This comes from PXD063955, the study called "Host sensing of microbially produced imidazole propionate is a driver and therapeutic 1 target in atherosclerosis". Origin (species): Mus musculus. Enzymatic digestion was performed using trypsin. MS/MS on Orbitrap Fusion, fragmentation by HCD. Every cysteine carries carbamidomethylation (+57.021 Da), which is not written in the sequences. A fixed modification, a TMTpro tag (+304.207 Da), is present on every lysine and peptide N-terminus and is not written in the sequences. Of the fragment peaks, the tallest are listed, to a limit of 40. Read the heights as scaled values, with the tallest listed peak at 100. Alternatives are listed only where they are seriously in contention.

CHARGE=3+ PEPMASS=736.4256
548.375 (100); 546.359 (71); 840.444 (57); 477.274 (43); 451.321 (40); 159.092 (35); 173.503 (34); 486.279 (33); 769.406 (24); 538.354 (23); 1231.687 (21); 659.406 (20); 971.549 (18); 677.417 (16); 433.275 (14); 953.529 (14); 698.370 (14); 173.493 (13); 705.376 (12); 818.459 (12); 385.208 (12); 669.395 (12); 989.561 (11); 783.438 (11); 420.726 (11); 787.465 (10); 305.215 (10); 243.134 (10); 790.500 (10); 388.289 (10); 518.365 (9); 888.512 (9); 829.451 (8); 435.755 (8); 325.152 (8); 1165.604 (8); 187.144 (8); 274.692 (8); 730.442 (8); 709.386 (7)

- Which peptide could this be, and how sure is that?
  GALPSGTTIEWLEPK (prob. 99%)

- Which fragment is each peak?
  159.09: Imm-W, 243.13: IE internal, 274.69: y(2)++, 305.22: tag ion, 433.28: b(2), 451.32: y(1), 518.37: a(3), 546.36: b(3), 548.38: y(2), 659.41: y(3)-H2O, 677.42: y(3), 730.44: b(5), 787.47: b(6), 790.50: y(4), 888.51: b(7), 971.55: b(8)-H2O, 989.56: b(8), 1231.69: b(10)

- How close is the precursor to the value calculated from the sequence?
  With a calculated m/z of 736.4238, the error comes to +2.5 ppm.